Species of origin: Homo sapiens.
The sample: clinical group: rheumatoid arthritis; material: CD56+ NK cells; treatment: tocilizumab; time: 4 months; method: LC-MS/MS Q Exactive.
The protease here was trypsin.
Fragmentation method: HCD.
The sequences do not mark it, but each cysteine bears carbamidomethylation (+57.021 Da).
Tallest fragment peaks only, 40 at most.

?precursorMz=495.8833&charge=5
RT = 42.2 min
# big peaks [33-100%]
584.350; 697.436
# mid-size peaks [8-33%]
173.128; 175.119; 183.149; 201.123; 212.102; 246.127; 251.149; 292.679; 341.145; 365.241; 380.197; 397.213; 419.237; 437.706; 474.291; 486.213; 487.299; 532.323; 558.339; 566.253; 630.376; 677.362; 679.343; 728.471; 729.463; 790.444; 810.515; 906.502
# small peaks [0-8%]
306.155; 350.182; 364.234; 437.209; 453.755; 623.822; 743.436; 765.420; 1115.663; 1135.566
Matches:
* VKLEGHELPNELPAHLLPPSKR at M+1 - 90%
PTMs: none
Molecular formula: C112H184N32O31
Share of listed intensity explained: 60%
Source protein: EH domain-containing protein 3 (EHD3, Q9NZN3)
Residues: 510-531
Protein's organism: Homo sapiens
Peak assignments:
y(1) 175.119
internal-PN 212.102
internal-HL 251.149
y(5)^2+ 292.679
internal-PAH 306.155
internal-PNE 341.145
internal-HLL 364.234
b(7)^2+ 397.213
internal-LPAH 419.237
b(8)^2+ 453.755
y(8)^2+ 474.291
y(4) 487.299
internal-PAHLL 532.323
y(10)^2+ 558.339
y(5) 584.350
b(11)^2+ 623.822
y(6) 697.436
y(7) 810.515
b(8) 906.502
y(10) 1115.663